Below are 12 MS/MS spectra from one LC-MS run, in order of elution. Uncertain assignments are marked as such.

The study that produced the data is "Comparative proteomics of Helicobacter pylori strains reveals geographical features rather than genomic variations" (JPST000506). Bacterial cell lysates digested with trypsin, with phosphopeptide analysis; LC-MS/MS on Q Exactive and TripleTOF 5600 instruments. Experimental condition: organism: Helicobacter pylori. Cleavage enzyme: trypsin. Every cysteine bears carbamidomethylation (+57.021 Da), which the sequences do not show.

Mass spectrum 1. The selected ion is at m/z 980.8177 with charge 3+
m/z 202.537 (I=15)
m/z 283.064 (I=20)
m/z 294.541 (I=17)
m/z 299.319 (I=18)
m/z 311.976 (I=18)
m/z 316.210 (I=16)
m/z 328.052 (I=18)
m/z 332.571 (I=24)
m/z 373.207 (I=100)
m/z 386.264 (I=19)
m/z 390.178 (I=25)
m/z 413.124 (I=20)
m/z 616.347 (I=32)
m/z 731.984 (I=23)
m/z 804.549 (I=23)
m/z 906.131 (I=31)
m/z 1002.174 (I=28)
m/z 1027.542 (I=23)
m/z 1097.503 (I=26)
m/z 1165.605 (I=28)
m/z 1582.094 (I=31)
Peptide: FNQLLIHNNALSSM(+15.99)LMGSHSNIEPEK
Confidence in the match: outside chance, 35%
Not ruled out: FNQLLIHNNALSSMLM(+15.99)GSHSNIEPEK, outside chance, 25%
Fragment ions, assuming the first: 373.207 y3, 616.347 b5, 1165.605 b10, 1097.503 y10, 390.178 b3

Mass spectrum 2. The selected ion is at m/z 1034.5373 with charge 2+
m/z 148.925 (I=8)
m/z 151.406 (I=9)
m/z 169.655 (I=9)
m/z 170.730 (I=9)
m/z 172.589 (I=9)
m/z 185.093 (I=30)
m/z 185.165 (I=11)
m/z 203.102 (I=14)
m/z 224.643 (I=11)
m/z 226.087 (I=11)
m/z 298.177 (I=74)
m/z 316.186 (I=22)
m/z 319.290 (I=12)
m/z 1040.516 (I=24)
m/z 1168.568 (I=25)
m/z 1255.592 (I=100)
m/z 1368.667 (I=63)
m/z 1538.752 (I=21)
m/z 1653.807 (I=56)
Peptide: TTLVDGLLSQSGTFSEREK
Confidence in the match: probable, 90%
Fragment ions: 1255.592 y11, 298.177 b3-H2O, 1368.667 y12, 1653.807 y15, 185.093 b2-H2O, 1168.568 y10, 1040.516 y9, 316.186 b3, 1538.752 y14, 203.102 b2

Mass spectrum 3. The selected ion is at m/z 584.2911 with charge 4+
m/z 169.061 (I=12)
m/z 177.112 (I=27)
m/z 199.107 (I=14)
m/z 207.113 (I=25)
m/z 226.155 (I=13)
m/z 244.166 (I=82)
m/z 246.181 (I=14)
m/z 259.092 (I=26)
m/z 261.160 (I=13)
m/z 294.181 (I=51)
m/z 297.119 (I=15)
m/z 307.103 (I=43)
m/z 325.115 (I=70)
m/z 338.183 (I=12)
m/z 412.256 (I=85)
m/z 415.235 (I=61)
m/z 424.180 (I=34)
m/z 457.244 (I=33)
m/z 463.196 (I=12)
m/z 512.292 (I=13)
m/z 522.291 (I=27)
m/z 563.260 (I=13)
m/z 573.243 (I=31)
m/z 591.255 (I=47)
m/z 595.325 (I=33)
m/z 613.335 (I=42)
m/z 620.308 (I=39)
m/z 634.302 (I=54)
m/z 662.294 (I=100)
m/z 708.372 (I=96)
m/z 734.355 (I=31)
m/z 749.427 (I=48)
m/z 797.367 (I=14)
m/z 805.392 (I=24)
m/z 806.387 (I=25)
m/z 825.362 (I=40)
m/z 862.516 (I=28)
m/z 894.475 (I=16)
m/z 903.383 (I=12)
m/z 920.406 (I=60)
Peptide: RMESSAYEEEFLLSHIPAPK
Confidence in the match: probable, 90%
Fragment ions: 662.294 b6, 412.256 y4, 244.166 y2, 634.302 a6, 749.427 y7, 591.255 b5, 825.362 b7, 573.243 b5-H2O, 862.516 y8, 797.367 a7, 226.155 y2-H2O, 563.260 a5, 338.183 internal LSH

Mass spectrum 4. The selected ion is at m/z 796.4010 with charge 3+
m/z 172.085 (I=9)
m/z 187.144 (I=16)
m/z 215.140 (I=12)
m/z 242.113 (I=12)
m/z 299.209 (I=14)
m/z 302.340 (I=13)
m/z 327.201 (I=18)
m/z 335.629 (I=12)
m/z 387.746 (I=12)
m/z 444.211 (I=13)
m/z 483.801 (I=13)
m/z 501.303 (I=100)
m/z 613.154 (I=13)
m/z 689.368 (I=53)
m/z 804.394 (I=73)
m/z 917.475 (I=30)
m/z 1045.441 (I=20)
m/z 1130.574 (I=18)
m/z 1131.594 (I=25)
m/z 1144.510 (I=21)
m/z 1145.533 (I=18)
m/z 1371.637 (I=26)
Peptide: LTTFGESHGDVIGGVLDGMPSGIK
Confidence in the match: probable, 90%
Fragment ions: 501.303 y5, 804.394 y8, 689.368 y7, 917.475 y9, 1371.637 b14, 1144.510 b11, 1045.441 b10, 1130.574 y12, 327.201 internal VIGG, 187.144 a2, 299.209 y3-H2O, 215.140 b2, 242.113 internal PSG

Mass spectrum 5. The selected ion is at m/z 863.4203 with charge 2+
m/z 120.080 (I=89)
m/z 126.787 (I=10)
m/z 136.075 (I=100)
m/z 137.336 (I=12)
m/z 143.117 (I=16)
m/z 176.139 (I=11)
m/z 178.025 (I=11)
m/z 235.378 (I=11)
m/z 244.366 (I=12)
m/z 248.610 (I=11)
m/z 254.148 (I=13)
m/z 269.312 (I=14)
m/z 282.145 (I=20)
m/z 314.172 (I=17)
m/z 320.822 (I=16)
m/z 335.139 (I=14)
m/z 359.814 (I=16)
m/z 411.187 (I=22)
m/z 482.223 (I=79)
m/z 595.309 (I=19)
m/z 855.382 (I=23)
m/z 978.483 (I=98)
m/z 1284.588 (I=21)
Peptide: (-17.03)-QGIEAIYLGSTYGQDK
Confidence in the match: probable, 90%
Fragment ions: 136.075 immonium Y, 482.223 b5, 855.382 y8, 411.187 b4, 282.145 b3, 595.309 b6, 314.172 internal IEA, 254.148 a3

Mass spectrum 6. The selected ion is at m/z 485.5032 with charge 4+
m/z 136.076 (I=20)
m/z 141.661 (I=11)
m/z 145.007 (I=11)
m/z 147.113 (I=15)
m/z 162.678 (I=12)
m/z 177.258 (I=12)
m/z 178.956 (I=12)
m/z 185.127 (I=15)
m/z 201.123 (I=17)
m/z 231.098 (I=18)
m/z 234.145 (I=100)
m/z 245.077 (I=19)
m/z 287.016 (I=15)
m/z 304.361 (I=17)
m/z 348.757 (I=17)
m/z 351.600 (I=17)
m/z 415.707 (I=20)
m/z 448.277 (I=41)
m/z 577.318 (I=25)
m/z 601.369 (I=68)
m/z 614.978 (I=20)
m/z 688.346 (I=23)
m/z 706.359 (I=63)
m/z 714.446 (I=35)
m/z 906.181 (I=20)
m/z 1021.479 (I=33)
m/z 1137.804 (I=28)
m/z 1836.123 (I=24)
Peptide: AKFESLTEDLVEETISK
Confidence in the match: probable, 90%
Fragment ions: 234.145 y2, 706.359 y6, 448.277 y4, 1021.479 b9, 577.318 y5, 688.346 y6-H2O, 245.077 internal ED, 231.098 internal TE, 201.123 internal SL, 147.113 y1

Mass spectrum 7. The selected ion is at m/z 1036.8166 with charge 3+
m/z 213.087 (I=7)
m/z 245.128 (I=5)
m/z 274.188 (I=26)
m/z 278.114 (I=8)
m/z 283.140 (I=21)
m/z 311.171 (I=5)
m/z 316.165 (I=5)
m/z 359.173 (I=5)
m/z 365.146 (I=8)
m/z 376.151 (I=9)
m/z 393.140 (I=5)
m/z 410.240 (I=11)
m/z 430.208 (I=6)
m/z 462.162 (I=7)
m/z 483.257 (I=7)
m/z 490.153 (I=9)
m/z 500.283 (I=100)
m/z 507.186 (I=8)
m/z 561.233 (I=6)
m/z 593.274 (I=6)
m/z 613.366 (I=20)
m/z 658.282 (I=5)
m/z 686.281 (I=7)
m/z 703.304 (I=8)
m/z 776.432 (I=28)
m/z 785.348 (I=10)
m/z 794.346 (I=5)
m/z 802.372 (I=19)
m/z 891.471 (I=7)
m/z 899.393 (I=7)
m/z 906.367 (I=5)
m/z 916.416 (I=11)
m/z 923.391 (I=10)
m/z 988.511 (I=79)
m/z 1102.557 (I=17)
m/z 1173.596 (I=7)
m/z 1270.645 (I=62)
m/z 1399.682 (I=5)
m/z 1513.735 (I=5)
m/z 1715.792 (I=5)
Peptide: GGDYNPVVNPFAYNSNEPANPDYIPEVR
Confidence in the match: secure, 99%
Fragment ions: 500.283 y4, 988.511 y8, 1270.645 y11, 776.432 y6, 274.188 y2, 283.140 internal PAN, 613.366 y5, 802.372 b8, 1102.557 y9, 410.240 internal NPVV, 916.416 b9, 785.348 b8-NH3, 376.151 internal PDY, 490.153 b5-NH3, 507.186 b5, 703.304 b7, 278.114 internal YN, 365.146 a4, 686.281 b7-NH3, 899.393 b9-NH3, 1173.596 y10, 483.257 y4-NH3, 213.087 internal PD, 593.274 internal PFAYN, 430.208 internal NPFA, 1399.682 y12, 658.282 internal PANPDY, 316.165 internal PFA, 359.173 internal NPF, 245.128 internal PF, 311.171 internal NPV, 393.140 b4, 1513.735 y13

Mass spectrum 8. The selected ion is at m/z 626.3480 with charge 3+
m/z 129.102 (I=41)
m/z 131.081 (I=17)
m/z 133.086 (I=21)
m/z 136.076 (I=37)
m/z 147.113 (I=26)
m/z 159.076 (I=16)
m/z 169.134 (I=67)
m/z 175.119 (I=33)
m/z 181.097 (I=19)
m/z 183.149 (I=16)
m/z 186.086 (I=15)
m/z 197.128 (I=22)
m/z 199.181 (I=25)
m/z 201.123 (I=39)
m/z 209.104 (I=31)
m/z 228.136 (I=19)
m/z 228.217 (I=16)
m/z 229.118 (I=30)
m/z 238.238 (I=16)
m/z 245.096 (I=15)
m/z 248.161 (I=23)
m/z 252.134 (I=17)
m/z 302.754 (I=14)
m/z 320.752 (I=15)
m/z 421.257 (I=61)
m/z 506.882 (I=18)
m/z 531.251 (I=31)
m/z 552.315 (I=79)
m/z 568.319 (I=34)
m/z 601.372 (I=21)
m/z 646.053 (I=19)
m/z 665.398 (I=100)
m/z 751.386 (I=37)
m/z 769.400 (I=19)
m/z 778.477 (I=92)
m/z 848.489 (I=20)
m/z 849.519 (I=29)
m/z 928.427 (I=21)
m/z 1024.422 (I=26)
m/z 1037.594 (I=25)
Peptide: HALVFNSATSALLTLYR
Confidence in the match: secure, 99%
Fragment ions: 665.398 y5, 778.477 y6, 552.315 y4, 421.257 b4, 751.386 b7-H2O, 136.076 immonium Y, 568.319 b5, 175.119 y1, 209.104 b2, 849.519 y7, 1037.594 y9, 769.400 b7, 131.081 internal SA-CO, 159.076 internal SA

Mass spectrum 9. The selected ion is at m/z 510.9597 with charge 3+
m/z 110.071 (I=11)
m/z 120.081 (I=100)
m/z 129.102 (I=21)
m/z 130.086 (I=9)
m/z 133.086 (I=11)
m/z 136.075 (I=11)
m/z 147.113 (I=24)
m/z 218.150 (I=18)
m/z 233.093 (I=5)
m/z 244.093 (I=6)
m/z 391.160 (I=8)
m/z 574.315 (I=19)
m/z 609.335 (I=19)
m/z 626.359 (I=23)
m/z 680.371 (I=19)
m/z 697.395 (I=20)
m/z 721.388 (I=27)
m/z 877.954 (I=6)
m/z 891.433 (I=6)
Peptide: QLRLDAIFNEIAK
Confidence in the match: uncertain, 50%
Not ruled out: QLRLDALFNEIAK, uncertain, 50%
Fragment ions, assuming the first: 120.081 immonium F, 721.388 y6, 147.113 y1, 626.359 b5, 129.102 y1-H2O, 697.395 b6, 574.315 y5, 680.371 b6-NH3, 609.335 b5-NH3, 218.150 y2, 130.086 y1-NH3, 391.160 internal FNE, 244.093 internal NE

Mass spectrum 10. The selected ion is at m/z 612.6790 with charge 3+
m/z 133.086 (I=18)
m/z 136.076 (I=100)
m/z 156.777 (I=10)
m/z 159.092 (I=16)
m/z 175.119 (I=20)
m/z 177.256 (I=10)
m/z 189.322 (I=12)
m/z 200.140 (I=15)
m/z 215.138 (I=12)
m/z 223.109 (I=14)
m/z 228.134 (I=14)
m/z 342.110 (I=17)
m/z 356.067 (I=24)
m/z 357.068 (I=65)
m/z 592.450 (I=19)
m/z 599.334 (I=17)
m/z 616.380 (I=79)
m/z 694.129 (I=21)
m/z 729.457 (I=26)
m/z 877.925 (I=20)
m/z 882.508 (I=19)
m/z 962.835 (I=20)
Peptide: LNNLLTSYSTLNTLIR
Confidence in the match: probable, 90%
Fragment ions: 136.076 immonium Y, 616.380 y5, 729.457 y6, 175.119 y1, 200.140 a2, 228.134 b2, 215.138 internal LT

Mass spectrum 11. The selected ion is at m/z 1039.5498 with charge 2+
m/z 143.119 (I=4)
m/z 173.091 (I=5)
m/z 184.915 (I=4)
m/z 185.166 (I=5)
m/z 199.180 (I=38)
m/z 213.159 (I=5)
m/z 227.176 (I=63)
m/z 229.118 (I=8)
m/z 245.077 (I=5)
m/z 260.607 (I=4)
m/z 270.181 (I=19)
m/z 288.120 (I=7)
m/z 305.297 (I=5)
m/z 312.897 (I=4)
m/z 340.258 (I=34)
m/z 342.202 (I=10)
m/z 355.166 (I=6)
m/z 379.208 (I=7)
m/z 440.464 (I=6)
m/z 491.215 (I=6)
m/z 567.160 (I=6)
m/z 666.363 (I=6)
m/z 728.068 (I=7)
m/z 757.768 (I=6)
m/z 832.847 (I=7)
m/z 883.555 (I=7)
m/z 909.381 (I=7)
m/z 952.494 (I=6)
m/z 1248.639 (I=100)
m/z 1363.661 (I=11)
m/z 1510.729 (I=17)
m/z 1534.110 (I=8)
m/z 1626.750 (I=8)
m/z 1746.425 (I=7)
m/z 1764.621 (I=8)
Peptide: ILLIDFDPQANATSSLGFR
Confidence in the match: probable, 90%
Fragment ions: 1248.639 y12, 227.176 b2, 199.180 a2, 340.258 b3, 1510.729 y14, 1363.661 y13, 342.202 internal LID, 229.118 internal ID, 379.208 y3, 952.494 y9, 491.215 internal IDFD, 666.363 y6, 173.091 internal AT

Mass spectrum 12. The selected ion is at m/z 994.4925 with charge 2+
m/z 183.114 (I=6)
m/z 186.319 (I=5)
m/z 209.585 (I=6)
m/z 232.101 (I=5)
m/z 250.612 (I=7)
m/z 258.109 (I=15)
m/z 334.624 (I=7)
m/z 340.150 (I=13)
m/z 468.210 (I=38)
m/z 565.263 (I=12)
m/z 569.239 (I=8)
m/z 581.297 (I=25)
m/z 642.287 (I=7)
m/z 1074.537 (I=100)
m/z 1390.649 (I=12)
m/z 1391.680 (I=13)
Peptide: QVEQICGVPEALVCVMR
Confidence in the match: uncertain, 60%
Fragment ions: 1074.537 y9, 468.210 b4-NH3, 581.297 b5-NH3, 258.109 internal EQ, 340.150 b3-NH3, 1390.649 y12, 565.263 y4